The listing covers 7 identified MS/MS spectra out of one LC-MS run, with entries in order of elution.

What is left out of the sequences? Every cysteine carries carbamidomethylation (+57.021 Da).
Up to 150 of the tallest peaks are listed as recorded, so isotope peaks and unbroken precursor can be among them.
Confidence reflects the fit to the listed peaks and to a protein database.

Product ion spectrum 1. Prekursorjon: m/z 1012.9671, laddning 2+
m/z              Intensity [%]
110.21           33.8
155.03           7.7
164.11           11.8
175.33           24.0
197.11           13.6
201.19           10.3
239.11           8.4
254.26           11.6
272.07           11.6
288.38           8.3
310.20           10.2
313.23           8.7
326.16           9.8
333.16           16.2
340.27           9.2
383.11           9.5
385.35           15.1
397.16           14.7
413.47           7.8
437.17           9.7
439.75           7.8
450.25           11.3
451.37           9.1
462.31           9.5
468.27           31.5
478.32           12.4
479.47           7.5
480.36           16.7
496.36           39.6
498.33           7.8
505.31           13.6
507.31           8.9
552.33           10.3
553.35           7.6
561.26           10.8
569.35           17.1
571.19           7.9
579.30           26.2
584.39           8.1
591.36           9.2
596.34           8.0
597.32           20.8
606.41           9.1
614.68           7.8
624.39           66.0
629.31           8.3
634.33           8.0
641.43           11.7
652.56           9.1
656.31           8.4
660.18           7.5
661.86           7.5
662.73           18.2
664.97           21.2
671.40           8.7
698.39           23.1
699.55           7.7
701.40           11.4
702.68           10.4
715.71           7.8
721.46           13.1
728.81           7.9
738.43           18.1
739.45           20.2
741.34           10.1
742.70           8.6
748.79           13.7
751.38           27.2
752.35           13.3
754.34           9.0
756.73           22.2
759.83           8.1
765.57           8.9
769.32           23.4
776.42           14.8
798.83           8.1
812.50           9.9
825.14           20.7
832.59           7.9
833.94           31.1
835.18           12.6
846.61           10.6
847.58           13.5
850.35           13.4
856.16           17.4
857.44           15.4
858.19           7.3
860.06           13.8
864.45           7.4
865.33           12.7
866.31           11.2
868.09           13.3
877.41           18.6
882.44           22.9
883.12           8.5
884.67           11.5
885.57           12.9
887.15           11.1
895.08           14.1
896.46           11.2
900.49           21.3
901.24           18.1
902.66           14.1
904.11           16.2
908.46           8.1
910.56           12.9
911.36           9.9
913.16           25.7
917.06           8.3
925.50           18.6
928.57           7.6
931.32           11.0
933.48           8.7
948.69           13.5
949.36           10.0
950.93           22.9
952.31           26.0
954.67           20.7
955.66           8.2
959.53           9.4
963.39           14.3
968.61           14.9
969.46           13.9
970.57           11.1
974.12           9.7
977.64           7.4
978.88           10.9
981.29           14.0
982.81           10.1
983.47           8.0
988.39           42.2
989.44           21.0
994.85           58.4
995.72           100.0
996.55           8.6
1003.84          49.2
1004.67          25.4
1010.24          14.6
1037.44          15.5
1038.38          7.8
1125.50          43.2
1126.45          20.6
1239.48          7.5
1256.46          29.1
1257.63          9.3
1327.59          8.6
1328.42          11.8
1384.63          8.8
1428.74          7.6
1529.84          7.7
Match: VTASHTTAMHSYNGAYASR
Assignment confidence: confident
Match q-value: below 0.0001
Peak assignments: 110.21: Imm-H, 175.33: y1, 201.19: b2, 254.26: b3-H2O, 272.07: b3, 333.16: y3, 468.27: a5, 478.32: b5-H2O or y4-H2O, 496.36: y4 or b5, 569.35: a6, 579.30: b6-H2O, 597.32: b6, 624.39: y6, 698.39: b7, 699.55: b7 isotope, 738.43: y7, 751.38: b8-H2O, 752.35: b8-H2O isotope, 765.57: y14^2+ or b15^2+, 769.32: b8, 833.94: y15^2+, 882.44: b9-H2O or b17^2+, 900.49: b9, 913.16: y17^2+, 988.39: y9, 989.44: y9 isotope, 1003.84: p-H2O^2+, 1037.44: b10, 1038.38: b10 isotope, 1125.50: y10, 1126.45: y10 isotope, 1239.48: y11-NH3, 1256.46: y11, 1257.63: y11 isotope, 1327.59: y12, 1384.63: b13-NH3, 1428.74: y13

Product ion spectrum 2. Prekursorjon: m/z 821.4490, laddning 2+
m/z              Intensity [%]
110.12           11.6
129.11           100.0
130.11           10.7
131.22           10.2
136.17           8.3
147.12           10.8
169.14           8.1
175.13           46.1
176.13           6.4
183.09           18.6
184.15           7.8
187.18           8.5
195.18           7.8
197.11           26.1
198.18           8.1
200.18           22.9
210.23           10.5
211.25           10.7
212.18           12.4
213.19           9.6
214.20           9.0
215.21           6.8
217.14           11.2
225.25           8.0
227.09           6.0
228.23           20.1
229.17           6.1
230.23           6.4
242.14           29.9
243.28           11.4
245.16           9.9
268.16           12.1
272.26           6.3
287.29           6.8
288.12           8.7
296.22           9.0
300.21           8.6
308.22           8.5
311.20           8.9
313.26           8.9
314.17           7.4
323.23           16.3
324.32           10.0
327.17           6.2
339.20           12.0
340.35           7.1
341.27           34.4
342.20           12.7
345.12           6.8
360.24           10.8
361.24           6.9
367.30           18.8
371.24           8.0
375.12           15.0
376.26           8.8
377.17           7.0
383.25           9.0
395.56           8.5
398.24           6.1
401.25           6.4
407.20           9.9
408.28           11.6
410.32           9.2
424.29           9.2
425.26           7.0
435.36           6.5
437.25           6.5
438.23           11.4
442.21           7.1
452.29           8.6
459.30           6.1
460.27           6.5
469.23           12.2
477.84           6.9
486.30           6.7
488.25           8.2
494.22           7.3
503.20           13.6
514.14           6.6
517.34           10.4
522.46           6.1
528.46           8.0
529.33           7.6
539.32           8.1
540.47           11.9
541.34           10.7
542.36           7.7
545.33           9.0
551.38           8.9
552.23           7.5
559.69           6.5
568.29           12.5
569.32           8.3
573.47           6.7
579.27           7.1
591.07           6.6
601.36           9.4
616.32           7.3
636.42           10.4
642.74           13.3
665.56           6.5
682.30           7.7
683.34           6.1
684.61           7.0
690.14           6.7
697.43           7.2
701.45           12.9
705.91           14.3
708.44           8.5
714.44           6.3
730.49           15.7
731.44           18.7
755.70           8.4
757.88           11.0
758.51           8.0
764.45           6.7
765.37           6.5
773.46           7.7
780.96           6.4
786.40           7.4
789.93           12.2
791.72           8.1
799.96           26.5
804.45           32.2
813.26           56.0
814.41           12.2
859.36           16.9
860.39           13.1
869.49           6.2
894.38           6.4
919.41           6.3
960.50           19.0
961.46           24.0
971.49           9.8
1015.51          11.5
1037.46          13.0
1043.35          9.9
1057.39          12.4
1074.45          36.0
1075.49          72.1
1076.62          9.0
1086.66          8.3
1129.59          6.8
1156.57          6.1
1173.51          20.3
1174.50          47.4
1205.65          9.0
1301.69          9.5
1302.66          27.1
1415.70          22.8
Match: KVLQVNTENLQAER
Assignment confidence: confident
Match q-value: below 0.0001
Peak assignments: 175.13: y1, 200.18: a2, 210.23: b2-H2O, 211.25: b2-NH3, 228.23: b2, 287.29: y2-NH3, 313.26: a3, 323.23: b3-H2O, 341.27: b3, 375.12: y3, 452.29: b4-NH3, 469.23: b4, 486.30: y4-NH3, 503.20: y4, 540.47: a5, 551.38: b5-NH3, 568.29: b5, 616.32: y5, 665.56: b6-NH3, 682.30: b6, 730.49: y6, 813.26: p-NH3^2+, 859.36: y7, 894.38: b8-H2O, 960.50: y8, 1074.45: y9, 1156.57: y10-NH3, 1173.51: y10, 1301.69: y11

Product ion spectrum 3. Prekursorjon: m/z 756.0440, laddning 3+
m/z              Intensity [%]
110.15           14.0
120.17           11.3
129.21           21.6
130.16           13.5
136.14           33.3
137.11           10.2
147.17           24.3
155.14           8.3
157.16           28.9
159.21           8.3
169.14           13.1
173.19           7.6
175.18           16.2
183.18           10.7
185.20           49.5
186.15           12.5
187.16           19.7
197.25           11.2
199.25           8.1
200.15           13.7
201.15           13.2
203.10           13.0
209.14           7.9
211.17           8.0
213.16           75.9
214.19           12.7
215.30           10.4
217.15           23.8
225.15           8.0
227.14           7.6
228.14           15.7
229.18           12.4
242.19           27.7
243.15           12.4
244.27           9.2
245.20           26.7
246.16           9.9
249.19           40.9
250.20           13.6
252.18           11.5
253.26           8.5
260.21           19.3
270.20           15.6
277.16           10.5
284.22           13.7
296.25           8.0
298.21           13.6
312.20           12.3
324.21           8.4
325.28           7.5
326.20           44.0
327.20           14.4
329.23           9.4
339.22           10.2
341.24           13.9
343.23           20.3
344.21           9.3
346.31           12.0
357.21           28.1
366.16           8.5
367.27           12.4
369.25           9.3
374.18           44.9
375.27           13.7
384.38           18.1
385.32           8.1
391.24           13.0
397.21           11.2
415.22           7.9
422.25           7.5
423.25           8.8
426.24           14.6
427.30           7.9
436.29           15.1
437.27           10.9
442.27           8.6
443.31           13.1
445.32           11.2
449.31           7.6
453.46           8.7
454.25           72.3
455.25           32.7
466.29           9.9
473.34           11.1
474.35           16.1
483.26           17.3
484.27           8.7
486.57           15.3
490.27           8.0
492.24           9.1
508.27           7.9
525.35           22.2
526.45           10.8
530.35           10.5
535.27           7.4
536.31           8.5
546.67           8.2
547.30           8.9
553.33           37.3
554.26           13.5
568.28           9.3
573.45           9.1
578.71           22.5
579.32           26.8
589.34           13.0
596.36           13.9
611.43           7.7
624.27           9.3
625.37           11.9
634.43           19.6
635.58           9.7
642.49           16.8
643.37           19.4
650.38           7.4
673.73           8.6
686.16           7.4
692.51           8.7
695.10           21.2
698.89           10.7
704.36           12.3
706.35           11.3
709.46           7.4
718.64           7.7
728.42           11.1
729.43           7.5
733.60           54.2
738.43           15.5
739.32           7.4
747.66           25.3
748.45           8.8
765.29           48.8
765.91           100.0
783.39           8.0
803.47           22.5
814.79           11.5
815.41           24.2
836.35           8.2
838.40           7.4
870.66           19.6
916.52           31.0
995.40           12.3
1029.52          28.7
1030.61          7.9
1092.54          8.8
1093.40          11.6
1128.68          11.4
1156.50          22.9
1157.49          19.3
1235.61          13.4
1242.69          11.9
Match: IAPDLQVPFEPSHENM(+15.99)ANLK
Assignment confidence: confident
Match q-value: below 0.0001
Peak assignments: 110.15: Imm-H, 120.17: Imm-F, 147.17: y1, 157.16: a2, 185.20: b2, 260.21: y2, 374.18: y3, 375.27: y3 isotope, 397.21: b4, 445.32: y4, 643.37: y11^2+, 706.35: y6, 709.46: a7, 718.64: y19^3+, 765.29: y13^2+, 838.40: b15^2+, 1156.50: y10, 1157.49: y10 isotope

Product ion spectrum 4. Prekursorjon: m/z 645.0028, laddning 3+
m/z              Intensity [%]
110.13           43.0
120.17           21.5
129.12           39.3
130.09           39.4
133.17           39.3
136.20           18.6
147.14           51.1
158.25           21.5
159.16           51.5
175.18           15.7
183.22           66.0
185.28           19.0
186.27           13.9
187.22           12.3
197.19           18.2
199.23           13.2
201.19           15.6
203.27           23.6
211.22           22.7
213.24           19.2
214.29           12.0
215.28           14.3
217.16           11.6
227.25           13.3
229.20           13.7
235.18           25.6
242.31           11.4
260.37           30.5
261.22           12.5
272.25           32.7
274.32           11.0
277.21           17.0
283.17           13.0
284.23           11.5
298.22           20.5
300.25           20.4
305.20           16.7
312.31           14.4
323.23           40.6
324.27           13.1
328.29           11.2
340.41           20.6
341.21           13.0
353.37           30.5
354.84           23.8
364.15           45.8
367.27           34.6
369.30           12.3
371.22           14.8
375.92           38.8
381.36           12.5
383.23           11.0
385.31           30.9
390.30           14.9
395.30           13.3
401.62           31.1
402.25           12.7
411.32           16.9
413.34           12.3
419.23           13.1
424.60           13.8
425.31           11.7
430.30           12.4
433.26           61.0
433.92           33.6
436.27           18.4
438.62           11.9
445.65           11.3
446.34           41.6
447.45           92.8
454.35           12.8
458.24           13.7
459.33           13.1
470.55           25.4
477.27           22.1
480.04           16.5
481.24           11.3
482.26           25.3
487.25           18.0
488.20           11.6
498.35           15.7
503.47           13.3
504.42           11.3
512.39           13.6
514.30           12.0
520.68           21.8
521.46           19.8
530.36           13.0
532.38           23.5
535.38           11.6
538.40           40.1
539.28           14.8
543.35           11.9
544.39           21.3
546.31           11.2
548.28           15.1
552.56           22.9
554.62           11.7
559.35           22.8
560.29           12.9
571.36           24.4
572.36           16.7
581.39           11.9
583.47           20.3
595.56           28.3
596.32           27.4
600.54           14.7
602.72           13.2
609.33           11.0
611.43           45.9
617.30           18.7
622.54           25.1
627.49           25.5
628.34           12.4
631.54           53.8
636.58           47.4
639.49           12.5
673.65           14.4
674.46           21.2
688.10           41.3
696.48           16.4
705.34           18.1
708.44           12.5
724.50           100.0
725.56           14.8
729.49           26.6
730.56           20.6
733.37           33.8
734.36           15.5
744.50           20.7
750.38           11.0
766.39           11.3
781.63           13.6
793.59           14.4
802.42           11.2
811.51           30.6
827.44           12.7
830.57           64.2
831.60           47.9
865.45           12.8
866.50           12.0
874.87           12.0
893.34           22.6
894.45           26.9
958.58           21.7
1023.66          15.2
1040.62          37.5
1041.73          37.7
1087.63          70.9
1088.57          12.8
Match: NAHICHCPITGLIWIK
Assignment confidence: confident
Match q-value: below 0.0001
Protein match: Putative major capsid protein (SPN3US_0075, G5DEG8)
Peak assignments: 110.13: Imm-H, 129.12: y1-H2O, 147.14: y1, 159.16: Imm-W, 260.37: y2, 305.20: b3-H2O, 323.23: b3, 367.27: b6^2+, 419.23: b4-NH3, 436.27: b4, 446.34: y3, 447.45: b7^2+, 559.35: y4, 631.54: b11^2+, 688.10: b12^2+, 729.49: y6, 733.37: b6, 734.36: b6 isotope, 744.50: b13^2+, 830.57: y7, 893.34: b7, 1040.62: y9

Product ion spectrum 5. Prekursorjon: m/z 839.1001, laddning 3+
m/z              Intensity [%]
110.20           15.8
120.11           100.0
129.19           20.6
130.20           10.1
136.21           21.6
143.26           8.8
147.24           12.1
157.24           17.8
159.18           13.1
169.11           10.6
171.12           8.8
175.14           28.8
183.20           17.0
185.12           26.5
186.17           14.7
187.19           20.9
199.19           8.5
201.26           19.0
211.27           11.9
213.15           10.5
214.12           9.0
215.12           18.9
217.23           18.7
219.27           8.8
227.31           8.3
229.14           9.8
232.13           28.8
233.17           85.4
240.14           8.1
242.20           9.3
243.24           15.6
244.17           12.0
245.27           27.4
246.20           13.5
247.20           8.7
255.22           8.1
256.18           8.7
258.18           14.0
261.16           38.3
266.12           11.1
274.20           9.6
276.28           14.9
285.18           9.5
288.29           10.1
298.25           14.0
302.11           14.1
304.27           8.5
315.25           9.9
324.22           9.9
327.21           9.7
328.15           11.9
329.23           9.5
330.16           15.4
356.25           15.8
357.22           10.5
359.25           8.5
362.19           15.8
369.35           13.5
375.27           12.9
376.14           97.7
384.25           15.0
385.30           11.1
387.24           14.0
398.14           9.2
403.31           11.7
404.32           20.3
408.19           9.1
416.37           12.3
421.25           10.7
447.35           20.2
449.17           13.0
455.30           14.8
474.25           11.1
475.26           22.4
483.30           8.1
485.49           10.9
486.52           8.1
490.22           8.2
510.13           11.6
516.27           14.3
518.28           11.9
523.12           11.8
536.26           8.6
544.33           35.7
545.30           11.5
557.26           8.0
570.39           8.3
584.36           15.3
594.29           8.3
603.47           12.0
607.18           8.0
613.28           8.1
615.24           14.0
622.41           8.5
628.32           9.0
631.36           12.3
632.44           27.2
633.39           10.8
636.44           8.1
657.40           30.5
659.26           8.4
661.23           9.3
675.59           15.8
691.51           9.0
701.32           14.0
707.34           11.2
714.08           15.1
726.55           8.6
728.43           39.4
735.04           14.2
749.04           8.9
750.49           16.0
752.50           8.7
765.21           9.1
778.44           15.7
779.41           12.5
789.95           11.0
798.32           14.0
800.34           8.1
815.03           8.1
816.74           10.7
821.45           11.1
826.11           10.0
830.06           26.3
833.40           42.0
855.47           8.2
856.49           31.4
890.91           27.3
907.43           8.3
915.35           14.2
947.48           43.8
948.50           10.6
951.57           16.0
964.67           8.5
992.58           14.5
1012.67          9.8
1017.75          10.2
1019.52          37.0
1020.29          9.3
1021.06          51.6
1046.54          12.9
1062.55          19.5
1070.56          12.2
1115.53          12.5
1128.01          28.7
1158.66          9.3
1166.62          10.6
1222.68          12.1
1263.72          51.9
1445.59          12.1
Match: FLDVFIDHAGHPFYQALGQLAR
Assignment confidence: confident
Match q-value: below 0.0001
Peak assignments: 120.11: Imm-F, 175.14: y1, 229.14: y2-NH3, 233.17: a2, 246.20: y2, 261.16: b2, 359.25: y3, 376.14: b3, 475.26: b4, 544.33: y5, 545.30: y5 isotope, 622.41: b5, 632.44: y11^2+, 657.40: y6, 728.43: y7, 749.04: b13^2+, 856.49: y8, 890.91: y16^2+, 947.48: y17^2+, 1019.52: y9, 1021.06: y18^2+, 1115.53: b10, 1166.62: y10, 1263.72: y11

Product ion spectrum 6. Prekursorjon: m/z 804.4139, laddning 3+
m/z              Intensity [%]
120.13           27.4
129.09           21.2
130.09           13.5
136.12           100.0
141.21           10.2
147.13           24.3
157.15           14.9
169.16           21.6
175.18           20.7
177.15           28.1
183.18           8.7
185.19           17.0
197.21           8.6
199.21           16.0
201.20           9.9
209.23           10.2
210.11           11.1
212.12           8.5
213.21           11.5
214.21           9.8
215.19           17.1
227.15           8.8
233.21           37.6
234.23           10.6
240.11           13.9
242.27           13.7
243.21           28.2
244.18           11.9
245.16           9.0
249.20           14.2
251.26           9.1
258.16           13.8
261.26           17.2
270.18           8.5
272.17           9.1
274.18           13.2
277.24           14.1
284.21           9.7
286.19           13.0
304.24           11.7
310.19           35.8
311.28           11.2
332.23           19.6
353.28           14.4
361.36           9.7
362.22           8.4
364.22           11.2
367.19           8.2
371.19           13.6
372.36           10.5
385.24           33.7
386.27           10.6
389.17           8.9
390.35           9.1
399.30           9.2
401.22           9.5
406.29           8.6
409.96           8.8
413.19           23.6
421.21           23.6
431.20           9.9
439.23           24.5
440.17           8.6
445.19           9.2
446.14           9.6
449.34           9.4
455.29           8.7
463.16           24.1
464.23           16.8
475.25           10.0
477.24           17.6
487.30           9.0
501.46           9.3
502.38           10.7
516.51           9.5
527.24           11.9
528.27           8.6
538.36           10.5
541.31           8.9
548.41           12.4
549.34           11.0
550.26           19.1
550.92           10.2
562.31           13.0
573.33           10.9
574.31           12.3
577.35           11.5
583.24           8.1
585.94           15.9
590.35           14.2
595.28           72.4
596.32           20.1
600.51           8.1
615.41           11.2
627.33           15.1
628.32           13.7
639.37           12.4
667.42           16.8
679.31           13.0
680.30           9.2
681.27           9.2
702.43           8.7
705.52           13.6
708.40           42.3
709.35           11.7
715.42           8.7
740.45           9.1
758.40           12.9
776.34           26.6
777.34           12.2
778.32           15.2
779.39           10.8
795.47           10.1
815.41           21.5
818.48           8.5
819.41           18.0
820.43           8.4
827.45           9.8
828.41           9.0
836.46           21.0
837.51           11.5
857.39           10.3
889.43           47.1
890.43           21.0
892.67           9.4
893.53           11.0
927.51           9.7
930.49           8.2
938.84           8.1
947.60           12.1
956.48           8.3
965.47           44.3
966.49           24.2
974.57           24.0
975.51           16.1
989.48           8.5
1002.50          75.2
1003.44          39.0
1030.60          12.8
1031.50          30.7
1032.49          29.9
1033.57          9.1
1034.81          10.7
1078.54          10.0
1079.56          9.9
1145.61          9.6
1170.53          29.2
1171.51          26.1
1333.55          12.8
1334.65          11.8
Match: (-17.03)-QPGFPEHILPAYLEQLGVEYK
Assignment confidence: confident
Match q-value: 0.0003
Peak assignments: 120.13: Imm-F, 129.09: y1-H2O, 136.12: Imm-Y, 147.13: y1, 310.19: y2, 385.24: a4, 413.19: b4, 421.21: y3-H2O, 439.23: y3, 440.17: y3 isotope, 538.36: y4, 550.26: b10^2+, 595.28: y5, 596.32: y5 isotope, 639.37: b6, 667.42: b12^2+ or y17^3+, 705.52: y12^2+, 708.40: y6, 709.35: y6 isotope, 776.34: b7, 777.34: b7 isotope, 818.48: y14^2+ or y7-H2O, 819.41: y7-NH3, 820.43: y7-NH3 isotope, 836.46: y7, 837.51: y7 isotope, 889.43: b8, 890.43: b8 isotope, 965.47: y8, 966.49: y8 isotope, 1002.50: b9, 1003.44: b9 isotope, 1078.54: y9, 1170.53: b11, 1171.51: b11 isotope

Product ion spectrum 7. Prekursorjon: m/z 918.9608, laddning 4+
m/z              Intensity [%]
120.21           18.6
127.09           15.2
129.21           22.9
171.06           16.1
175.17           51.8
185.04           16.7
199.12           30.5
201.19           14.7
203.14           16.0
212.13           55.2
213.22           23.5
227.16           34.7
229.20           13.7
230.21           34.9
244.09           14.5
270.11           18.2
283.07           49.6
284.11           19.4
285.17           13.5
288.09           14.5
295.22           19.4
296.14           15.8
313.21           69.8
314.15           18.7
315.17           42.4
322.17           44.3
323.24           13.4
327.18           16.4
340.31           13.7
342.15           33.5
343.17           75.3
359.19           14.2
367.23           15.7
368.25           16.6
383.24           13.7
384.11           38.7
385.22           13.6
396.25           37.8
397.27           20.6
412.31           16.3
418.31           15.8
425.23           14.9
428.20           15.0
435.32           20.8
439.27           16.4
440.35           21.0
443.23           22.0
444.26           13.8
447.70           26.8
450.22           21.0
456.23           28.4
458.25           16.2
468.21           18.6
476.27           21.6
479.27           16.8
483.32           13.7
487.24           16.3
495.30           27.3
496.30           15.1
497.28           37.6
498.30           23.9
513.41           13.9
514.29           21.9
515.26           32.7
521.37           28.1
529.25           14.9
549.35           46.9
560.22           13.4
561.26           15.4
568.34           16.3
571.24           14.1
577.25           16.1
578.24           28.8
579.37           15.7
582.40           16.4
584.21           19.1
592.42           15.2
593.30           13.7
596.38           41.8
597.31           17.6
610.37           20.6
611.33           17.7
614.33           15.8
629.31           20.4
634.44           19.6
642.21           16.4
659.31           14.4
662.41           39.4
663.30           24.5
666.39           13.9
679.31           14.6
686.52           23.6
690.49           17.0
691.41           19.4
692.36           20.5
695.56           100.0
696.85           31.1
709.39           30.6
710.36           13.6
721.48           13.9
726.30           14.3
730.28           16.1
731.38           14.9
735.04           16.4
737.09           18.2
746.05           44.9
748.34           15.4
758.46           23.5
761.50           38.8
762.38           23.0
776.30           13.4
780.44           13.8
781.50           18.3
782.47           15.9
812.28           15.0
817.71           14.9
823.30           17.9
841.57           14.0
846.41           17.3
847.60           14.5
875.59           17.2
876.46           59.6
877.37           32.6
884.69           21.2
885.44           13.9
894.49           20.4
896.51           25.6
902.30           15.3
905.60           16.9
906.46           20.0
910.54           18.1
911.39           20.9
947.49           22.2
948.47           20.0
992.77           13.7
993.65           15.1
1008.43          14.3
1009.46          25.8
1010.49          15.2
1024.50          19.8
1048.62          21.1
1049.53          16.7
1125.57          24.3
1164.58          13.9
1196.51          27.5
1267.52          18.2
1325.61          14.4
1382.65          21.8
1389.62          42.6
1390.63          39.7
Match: AMPNTPSLVNAGM(+15.99)TSVTPNALVTPEDTADVLNIFR
Assignment confidence: fairly confident
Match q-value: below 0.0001
Peak assignments: 120.21: Imm-F, 175.17: y1, 185.04: b2-H2O, 203.14: b2, 322.17: y2, 418.31: y3-NH3, 435.32: y3, 497.28: b5-H2O, 515.26: b5, 549.35: y4, 662.41: y5, 695.56: y12^2+, 746.05: y13^2+, 761.50: y6, 762.38: y6 isotope, 876.46: y7, 877.37: y7 isotope, 894.49: b9-NH3, 911.39: b9, 947.49: y8, 1048.62: y9, 1049.53: y9 isotope, 1389.62: y12, 1390.63: y12 isotope

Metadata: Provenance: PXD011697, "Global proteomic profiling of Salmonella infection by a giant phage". This one is from Salmonella phage SPN3US. Peptides were produced with trypsin as the protease. Instrument | Orbitrap Fusion Lumos. Low-resolution MS/MS; allow 0.5 m/z on fragment masses.